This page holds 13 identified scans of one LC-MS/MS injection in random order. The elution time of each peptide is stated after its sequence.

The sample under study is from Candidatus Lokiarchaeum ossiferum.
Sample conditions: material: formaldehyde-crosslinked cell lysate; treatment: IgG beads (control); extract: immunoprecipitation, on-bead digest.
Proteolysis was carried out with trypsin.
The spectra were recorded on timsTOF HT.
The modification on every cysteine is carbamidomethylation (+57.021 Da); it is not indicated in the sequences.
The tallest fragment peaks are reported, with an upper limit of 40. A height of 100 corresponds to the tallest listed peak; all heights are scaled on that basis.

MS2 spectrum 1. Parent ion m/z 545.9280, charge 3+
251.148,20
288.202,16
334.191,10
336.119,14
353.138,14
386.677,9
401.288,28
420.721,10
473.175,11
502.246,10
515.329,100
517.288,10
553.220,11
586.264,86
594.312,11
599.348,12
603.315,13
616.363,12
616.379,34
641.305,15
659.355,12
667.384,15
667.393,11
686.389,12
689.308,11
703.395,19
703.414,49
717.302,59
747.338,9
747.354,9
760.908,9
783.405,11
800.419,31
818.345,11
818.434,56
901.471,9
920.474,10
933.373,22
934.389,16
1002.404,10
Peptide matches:
* LHYGDMTDSTNLIR (very high, 99%)
Peak identities:
mz,ion
288.202,y2+ +IR
401.288,y3+ +L
515.329,y4+ +N
616.379,y5+ +T
703.414,y6+ +S
818.434,y7+ +D
251.148,b2+ +LH
586.264,b5+ +YGD
717.302,b6+ +M
818.345,b7+ +T
933.373,b8+ +D
599.348,y5-NH3+
686.389,y6-NH3+
800.419,y7-H2O+
901.471,y8-H2O+
1002.404,b9-H2O+
689.308,a6+
336.119,int. YGD
473.175,int. HYGD
Eluted at 38.1 min

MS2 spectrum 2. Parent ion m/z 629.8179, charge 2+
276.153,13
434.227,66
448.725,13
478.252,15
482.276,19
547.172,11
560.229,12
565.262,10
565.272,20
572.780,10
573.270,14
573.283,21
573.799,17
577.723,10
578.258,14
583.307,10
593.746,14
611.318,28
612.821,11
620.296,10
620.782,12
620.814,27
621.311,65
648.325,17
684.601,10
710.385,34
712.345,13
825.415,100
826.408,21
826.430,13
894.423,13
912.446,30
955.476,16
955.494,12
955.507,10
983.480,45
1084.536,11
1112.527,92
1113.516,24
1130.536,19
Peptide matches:
* IPRDEVDSAEK (very high, 99%)
Peak identities:
mz,ion
276.153,y2+ +EK
434.227,y4+ +SA
648.325,y6+ +VD
573.270,y10++
482.276,b4+
611.318,b5+ +E
710.385,b6+ +V
825.415,b7+ +D
912.446,b8+ +S
983.480,b9+ +A
1112.527,b10+ +E
894.423,b8-H2O+
955.494,a9+
1084.536,a10+
620.814,p-H2O++
621.311,p-NH3++
Eluted at 17.3 min

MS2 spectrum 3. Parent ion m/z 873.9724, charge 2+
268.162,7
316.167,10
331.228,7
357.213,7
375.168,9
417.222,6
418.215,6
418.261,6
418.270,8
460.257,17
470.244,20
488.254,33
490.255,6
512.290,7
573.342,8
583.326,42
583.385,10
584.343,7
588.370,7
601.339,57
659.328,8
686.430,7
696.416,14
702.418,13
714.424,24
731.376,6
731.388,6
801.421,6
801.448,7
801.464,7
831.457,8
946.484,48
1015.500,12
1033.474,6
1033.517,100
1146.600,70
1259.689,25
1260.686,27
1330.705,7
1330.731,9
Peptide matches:
* ATIMALLSDENGLSIAK (very high, 99%)
Peak identities:
mz,ion
331.228,y3+ +IAK
418.270,y4+ +S
588.370,y6+ +GL
702.418,y7+ +N
831.457,y8+ +E
946.484,y9+ +D
1033.517,y10+ +S
1146.600,y11+ +L
1259.689,y12+ +L
1330.731,y13+ +A
731.388,y14++ +M
417.222,b4+
488.254,b5+ +A
601.339,b6+ +L
714.424,b7+ +L
801.448,b8+ +S
1015.500,y10-H2O+
268.162,b3-H2O+
470.244,b5-H2O+
583.326,b6-H2O+
696.416,b7-H2O+
460.257,a5+
573.342,a6+
686.430,a7+
316.167,int. IMA
1260.686,y12+ isotope
Eluted at 60.3 min

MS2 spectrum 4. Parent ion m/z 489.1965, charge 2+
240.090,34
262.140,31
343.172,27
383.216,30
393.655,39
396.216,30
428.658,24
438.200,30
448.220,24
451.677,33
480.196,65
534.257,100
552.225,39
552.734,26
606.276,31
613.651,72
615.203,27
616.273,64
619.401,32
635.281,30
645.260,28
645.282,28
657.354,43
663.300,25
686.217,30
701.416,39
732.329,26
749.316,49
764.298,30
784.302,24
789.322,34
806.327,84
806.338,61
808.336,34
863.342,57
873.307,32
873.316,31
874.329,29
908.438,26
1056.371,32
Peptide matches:
* NGGDGEWDK (very high, 99%)
Peak identities:
mz,ion
262.140,y2+ +DK
448.220,y3+ +W
749.316,y6+ +DGE
806.327,y7+ +G
863.342,y8+ +G
616.273,y5-H2O+
480.196,p-H2O++
Eluted at 17.0 min

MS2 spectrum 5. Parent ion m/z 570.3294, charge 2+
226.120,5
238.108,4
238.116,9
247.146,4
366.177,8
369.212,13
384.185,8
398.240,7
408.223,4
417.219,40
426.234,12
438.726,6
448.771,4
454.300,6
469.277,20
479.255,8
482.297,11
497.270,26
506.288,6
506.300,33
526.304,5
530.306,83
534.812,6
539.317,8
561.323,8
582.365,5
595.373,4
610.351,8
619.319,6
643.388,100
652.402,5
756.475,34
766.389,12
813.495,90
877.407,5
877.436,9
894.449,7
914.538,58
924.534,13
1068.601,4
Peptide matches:
* AGPTGLILGNAR (very high, 99%)
Peak identities:
mz,ion
417.219,y4+
530.306,y5+ +L
643.388,y6+ +I
756.475,y7+ +L
813.495,y8+ +G
914.538,y9+ +T
506.300,y10++ +P
1068.601,y11+ +G
534.812,y11++
226.120,b3+ +AGP
384.185,b5+ +TG
497.270,b6+ +L
610.351,b7+ +I
448.771,y9-H2O++
526.304,y11-NH3++
366.177,b5-H2O+
479.255,b6-H2O+
469.277,a6+
561.323,p-H2O++
369.212,int. PTGL
398.240,int. ILGN
482.297,int. PTGLI
Eluted at 39.1 min

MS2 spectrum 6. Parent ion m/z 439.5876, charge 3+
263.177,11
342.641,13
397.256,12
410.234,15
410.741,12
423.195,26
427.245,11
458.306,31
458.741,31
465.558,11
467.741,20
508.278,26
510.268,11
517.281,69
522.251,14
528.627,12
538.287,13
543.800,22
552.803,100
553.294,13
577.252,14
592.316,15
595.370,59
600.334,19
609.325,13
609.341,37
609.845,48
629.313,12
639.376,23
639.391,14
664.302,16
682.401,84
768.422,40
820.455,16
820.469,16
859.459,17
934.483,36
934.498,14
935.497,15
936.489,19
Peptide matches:
* VLAVDHSHVIAR (very high, 99%)
Peak identities:
mz,ion
458.306,y4+
595.370,y5+ +H
682.401,y6+ +S
410.234,y7++ +H
934.483,y8+ +D
467.741,y8++
517.281,y9++ +V
552.803,y10++ +A
609.341,y11++ +L
859.459,b8+
458.741,y8-H2O++
508.278,y9-H2O++
543.800,y10-H2O++
600.334,y11-H2O++
609.845,y11++ isotope
Eluted at 25.1 min

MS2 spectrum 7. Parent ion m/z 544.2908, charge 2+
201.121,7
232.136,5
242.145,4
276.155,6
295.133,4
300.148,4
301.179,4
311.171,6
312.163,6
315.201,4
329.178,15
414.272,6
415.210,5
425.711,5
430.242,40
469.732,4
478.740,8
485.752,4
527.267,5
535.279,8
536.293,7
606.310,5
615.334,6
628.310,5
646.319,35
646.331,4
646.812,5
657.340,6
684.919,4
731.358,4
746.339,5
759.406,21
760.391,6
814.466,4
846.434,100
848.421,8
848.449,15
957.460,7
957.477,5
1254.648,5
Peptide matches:
* LQSITDPTGR (very high, 99%)
Peak identities:
mz,ion
232.136,y2+ +GR
430.242,y4+ +PT
646.319,y6+ +TD
759.406,y7+ +I
846.434,y8+ +S
242.145,b2+ +LQ
329.178,b3+ +S
527.267,y5-H2O+
628.310,y6-H2O+
415.210,y8-NH3++
957.460,y9-NH3+
478.740,y9-H2O++
311.171,b3-H2O+
535.279,p-H2O++
Eluted at 27.7 min

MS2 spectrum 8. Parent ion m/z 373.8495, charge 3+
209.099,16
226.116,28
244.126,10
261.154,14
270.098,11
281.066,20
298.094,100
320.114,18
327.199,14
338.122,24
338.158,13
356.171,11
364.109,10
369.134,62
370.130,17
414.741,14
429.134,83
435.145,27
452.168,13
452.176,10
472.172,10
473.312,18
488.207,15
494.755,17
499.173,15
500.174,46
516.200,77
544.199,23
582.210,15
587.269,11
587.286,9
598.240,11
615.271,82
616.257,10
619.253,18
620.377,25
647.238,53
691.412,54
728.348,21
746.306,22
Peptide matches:
* MCHAFVLNK (very high, 99%)
Peak identities:
mz,ion
261.154,y2+ +NK
473.312,y4+ +VL
620.377,y5+ +F
691.412,y6+ +A
414.741,y7++ +H
494.755,y8++ +C
429.134,b3+ +MCH
500.174,b4+ +A
647.238,b5+ +F
746.306,b6+ +V
244.126,y2-NH3+
327.199,int. VLN
356.171,int. HAF
369.134,int. CHA
516.200,int. CHAF
Eluted at 28.6 min

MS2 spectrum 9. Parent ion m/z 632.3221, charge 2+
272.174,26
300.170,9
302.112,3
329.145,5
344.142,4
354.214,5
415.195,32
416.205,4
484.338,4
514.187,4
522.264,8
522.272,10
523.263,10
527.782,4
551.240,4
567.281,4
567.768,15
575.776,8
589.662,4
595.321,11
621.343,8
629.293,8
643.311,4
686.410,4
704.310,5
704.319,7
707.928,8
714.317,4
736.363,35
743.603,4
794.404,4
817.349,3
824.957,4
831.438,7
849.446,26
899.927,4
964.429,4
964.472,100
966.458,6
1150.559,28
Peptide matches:
* IWDIDVNFNK (very high, 99%)
Peak identities:
mz,ion
522.264,y4+
621.343,y5+ +V
736.363,y6+ +D
849.446,y7+ +I
964.472,y8+ +D
1150.559,y9+ +W
575.776,y9++
300.170,b2+ +IW
415.195,b3+ +D
643.311,b5+ +ID
831.438,y7-H2O+
272.174,a2+
302.112,int. WD
329.145,int. DVN
Eluted at 51.1 min

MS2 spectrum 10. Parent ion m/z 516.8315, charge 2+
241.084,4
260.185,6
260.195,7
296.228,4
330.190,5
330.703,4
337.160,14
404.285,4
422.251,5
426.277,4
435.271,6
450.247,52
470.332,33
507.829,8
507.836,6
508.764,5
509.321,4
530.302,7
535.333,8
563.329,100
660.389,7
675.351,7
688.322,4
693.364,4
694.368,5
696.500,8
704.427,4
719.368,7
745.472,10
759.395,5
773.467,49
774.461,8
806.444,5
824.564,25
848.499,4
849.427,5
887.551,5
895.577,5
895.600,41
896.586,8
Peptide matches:
* HAQLIPILK (very high, 99%)
Peak identities:
mz,ion
260.195,y2+ +LK
470.332,y4+ +PI
696.500,y6+ +LI
824.564,y7+ +Q
895.600,y8+ +A
337.160,b3+ +HAQ
450.247,b4+ +L
563.329,b5+ +I
660.389,b6+ +P
773.467,b7+ +I
435.271,b8-NH3++
422.251,a4+
535.333,a5+
745.472,a7+
507.829,p-H2O++
Eluted at 41.3 min

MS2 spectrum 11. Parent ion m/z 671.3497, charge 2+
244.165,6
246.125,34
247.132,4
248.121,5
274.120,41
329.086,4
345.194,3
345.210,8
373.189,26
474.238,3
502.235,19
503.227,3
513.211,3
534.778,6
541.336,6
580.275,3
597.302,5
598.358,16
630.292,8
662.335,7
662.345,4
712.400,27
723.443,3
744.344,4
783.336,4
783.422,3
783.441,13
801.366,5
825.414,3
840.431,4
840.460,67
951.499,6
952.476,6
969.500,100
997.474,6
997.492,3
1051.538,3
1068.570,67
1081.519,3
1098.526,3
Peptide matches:
* CLVEGANGPVTPK (very high, 99%)
Peak identities:
mz,ion
244.165,y2+ +PK
345.210,y3+ +T
541.336,y5+ +PV
598.358,y6+ +G
712.400,y7+ +N
783.441,y8+ +A
840.460,y9+ +G
969.500,y10+ +E
1068.570,y11+ +V
534.778,y11++
274.120,b2+ +CL
373.189,b3+ +V
502.235,b4+ +E
630.292,b6+ +GA
744.344,b7+ +N
801.366,b8+ +G
997.474,b10+ +PV
1098.526,b11+ +T
951.499,y10-H2O+
952.476,y10-NH3+
1051.538,y11-NH3+
783.336,b8-H2O+
1081.519,b11-NH3+
246.125,a2+
345.194,a3+
474.238,a4+
662.335,p-H2O++
Eluted at 29.6 min

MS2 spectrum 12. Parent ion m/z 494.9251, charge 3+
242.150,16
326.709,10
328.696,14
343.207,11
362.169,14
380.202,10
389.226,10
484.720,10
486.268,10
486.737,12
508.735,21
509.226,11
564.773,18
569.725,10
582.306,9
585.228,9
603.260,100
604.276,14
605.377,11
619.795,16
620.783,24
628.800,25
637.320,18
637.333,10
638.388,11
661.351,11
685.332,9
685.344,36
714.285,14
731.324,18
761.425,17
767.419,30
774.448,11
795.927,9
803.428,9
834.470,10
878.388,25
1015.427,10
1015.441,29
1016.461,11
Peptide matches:
* LLQIHFQPDDEK (very high, 99%)
Peak identities:
mz,ion
603.260,y5+
731.324,y6+ +Q
878.388,y7+ +F
1015.441,y8+ +H
564.773,y9++ +I
628.800,y10++ +Q
685.344,y11++ +L
605.377,b5+
714.285,y6-NH3+
619.795,y10-H2O++
242.150,int. LQ
Eluted at 39.8 min

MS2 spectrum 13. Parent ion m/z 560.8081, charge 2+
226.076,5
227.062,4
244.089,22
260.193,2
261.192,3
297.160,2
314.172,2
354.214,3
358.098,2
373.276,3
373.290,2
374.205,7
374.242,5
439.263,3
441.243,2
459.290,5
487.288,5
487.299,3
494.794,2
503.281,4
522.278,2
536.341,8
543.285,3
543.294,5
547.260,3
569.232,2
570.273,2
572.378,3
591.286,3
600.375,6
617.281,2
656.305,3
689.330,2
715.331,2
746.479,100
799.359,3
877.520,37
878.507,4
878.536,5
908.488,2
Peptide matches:
* DQMPLYILK (very high, 99%)
Peak identities:
mz,ion
260.193,y2+ +LK
373.276,y3+ +I
536.341,y4+ +Y
746.479,y6+ +PL
877.520,y7+ +M
439.263,y7++
503.281,y8++ +Q
244.089,b2+ +DQ
227.062,b2-NH3+
358.098,b3-NH3+
374.205,int. PLY
487.288,int. PLYI
600.375,int. PLYIL
Eluted at 50.2 min